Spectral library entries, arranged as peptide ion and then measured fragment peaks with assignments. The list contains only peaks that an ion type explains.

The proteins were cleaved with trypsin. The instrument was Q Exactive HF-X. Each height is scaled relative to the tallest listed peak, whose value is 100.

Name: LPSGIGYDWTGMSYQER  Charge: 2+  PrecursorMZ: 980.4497
136.075 24 Imm-Y
157.096 13 internal PS-CO
159.091 13 Imm-W
175.118 34 y1
183.148 35 a2
185.091 24 internal PS
211.143 24 b2
224.101 31 internal PSG-H2O
242.112 45 internal PSG
280.163 11 b3-H2O
304.162 10 y2
315.163 13 internal SGIG
327.200 83 a4
337.185 16 b4-H2O
355.195 87 b4
432.216 23 y3
440.285 68 a5
468.279 20 b5
497.301 13 a6
525.295 12 b6
595.273 22 y4
682.306 42 y5
803.381 16 b8
813.348 17 y6
870.372 63 y7
923.898 35 y16 2+
971.414 61 y8
1157.495 74 y9
1272.530 58 y10
1435.563 26 y11
1492.612 100 y12
1662.685 11 y14
1749.724 20 y15
How sure: confident, 99%

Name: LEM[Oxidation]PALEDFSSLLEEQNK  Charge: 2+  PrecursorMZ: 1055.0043
120.081 13 Imm-F
129.102 22 y1-H2O
147.112 17 y1
169.097 39 internal PA
215.139 35 a2
243.133 100 b2
245.095 29 internal M[Oxidation]P
261.155 32 y2
277.084 28 internal EM[Oxidation]
282.180 27 internal PAL
316.131 27 internal M[Oxidation]PA
326.172 27 b3-CH4SO
371.202 22 y3-H2O
372.157 17 b3-H2O
389.213 27 y3
390.168 91 b3
411.222 21 internal PALE
494.260 11 b5-CH4SO
500.243 19 y4-H2O
518.257 49 y4
526.248 21 internal PALED
558.257 30 b5
647.297 58 y5
800.384 14 b7
860.422 16 y15 2+
873.457 29 y7
1047.523 42 y9
1438.656 49 y12
1439.663 53 y12 isotope
1719.839 46 y15
How sure: confident, 99%

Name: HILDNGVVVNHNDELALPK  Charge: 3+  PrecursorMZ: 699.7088
110.071 65 Imm-H
129.102 22 y1-H2O
130.085 7 y1-NH3
147.112 20 y1
223.154 79 a2
226.154 20 y2-H2O
244.164 100 y2
251.149 49 b2
271.138 4 internal NGV
346.222 9 b3-H2O
357.247 8 y3
479.257 4 b4
650.322 16 b6
714.349 4 b13 2+
714.848 4 b13 2+ isotope
749.392 17 b7
770.361 7 b14-NH3 2+
778.873 20 b14 2+
835.416 12 b15 2+
848.463 10 b8
862.413 5 b16-NH3 2+
870.925 11 b16 2+
871.435 14 b16 2+ isotope
899.479 6 y8
923.990 6 y17 2+
947.518 5 b9
1036.531 5 y9
1061.557 5 b10
1150.582 6 y10
How sure: confident, 99%

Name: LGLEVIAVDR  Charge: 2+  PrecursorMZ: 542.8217
102.054 4 Imm-E
143.117 28 a2
158.091 5 y1-NH3
171.112 41 b2
175.118 63 y1
185.127 7 internal IA
185.162 6 internal VI-CO
201.122 9 internal EV-CO
213.158 6 internal VI
215.137 17 internal LE-CO
229.117 7 internal EV
243.132 30 internal LE
273.117 11 y2-NH3
284.195 25 b3
290.144 10 y2
300.153 24 internal GLE
324.189 6 internal LEV-H2O
342.200 8 internal LEV
372.185 5 y3-NH3
385.242 11 a4
389.211 14 y3
395.226 6 b4-H2O
399.222 11 internal GLEV
413.236 19 b4
443.224 4 y4-NH3
460.248 60 y4
484.307 7 a5
512.299 4 b5
556.307 3 y5-NH3
573.332 100 y5
672.399 84 y6
783.424 10 y7-H2O
801.441 70 y7
914.524 14 y8
971.546 47 y9
How sure: confident, 99%